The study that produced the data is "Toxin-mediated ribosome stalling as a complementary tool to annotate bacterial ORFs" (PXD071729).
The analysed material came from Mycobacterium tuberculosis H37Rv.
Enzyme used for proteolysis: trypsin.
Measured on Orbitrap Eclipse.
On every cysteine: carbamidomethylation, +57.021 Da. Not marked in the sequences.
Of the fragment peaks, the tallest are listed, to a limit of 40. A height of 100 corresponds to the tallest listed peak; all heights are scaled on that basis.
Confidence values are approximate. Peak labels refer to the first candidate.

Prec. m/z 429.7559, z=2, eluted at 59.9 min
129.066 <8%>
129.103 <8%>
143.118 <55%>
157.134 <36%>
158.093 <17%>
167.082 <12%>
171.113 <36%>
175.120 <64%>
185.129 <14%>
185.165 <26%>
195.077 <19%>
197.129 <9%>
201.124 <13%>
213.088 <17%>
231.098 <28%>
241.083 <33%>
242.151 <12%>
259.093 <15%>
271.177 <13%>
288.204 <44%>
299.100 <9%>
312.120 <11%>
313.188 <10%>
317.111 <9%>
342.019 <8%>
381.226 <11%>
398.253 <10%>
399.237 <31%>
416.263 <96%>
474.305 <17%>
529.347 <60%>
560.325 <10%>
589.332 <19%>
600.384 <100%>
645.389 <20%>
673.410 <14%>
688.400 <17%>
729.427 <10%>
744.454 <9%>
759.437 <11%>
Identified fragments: {"a2": 143.118, "y1-NH3": 158.093, "b2": 171.113, "y1": 175.120, "y2-NH3": 271.177, "y2": 288.204, "y4": 474.305, "y5": 589.332, "y6": 688.400, "y7": 759.437}
Possible peptides:
1) VAVDVSLR, 0.99
Modifications: none
Elemental formula: C37H67N11O12
Calculated monoisotopic mass: 857.4971 Da
Organism: Mycobacterium tuberculosis
Residues whose order the peaks leave open: V5-S6